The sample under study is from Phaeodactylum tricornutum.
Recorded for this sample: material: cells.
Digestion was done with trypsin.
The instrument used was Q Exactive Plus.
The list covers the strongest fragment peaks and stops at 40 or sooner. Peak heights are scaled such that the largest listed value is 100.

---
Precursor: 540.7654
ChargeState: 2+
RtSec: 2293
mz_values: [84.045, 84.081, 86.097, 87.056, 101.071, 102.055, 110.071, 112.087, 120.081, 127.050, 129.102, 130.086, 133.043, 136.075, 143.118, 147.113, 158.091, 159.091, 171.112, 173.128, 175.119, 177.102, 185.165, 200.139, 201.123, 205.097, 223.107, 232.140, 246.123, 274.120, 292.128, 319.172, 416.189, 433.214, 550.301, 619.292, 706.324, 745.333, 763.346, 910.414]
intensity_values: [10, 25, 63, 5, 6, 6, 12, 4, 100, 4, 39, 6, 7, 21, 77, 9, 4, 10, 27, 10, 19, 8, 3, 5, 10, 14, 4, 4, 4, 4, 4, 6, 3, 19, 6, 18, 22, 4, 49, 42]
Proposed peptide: AVFGSWNSGR
Confidence in the match: 99%
Mods: none | Calculated mass: 1079.5148 Da | Error: +1.3 ppm | Share of listed intensity explained: 64% | Bonds covered: 8 of 9 | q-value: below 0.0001 | From protein: pyruvate, phosphate dikinase (PTTT1_LOCUS15500, A0A8J9X186) | Position in protein: 99-108 | Order taken from the database: A1-V2
Assignments: y1 at 175.119; y2 at 232.140; y3 at 319.172; y4 at 433.214; y5 at 619.292; y6 at 706.324; y7 at 763.346; y8 at 910.414; b2 at 171.112; y1-NH3 at 158.091; y4-NH3 at 416.189; b7-NH3 at 745.333; a2 at 143.118; internal FG-CO at 177.102; internal FG at 205.097; internal SW-CO at 246.123; internal SW at 274.120; internal FGS at 292.128; imm(N) at 87.056; imm(R-NH3) at 112.087; imm(F) at 120.081; imm(W) at 159.091